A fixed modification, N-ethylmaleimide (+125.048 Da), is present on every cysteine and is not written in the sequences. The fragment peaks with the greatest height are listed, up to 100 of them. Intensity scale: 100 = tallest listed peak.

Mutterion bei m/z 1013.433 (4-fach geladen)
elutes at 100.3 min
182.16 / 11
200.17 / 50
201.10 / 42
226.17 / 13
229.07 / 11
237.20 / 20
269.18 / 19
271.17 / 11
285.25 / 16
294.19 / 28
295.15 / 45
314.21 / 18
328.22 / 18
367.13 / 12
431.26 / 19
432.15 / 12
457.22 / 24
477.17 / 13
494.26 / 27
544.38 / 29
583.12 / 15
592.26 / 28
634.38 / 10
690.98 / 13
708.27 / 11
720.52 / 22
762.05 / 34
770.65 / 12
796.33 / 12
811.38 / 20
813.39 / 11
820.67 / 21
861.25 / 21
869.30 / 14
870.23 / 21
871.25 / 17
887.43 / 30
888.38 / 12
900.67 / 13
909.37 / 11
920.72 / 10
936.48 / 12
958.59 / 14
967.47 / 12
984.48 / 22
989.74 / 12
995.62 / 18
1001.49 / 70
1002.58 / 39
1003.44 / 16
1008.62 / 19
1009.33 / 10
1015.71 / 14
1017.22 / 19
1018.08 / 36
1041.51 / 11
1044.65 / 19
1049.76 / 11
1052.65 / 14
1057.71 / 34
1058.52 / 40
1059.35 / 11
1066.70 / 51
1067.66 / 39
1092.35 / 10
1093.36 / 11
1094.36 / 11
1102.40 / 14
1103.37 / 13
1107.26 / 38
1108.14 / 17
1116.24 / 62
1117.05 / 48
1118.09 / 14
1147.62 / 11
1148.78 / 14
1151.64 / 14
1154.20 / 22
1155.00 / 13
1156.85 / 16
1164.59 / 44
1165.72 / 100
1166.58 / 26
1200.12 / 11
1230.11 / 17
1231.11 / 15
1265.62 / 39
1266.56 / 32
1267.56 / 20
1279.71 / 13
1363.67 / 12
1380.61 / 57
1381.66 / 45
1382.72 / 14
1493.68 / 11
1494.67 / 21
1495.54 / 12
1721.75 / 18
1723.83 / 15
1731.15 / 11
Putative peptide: unknown
Neutral mass: 4049.703 Da

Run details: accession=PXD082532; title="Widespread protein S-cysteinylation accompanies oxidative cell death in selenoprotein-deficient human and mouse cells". The study's record names Homo sapiens and Mus musculus. The sample: extract: in-gel tryptic digest. The proteins were cleaved with trypsin. Data were collected with HCD fragmentation on Orbitrap Fusion Lumos. The fragment scans are low resolution (about ±0.5 m/z).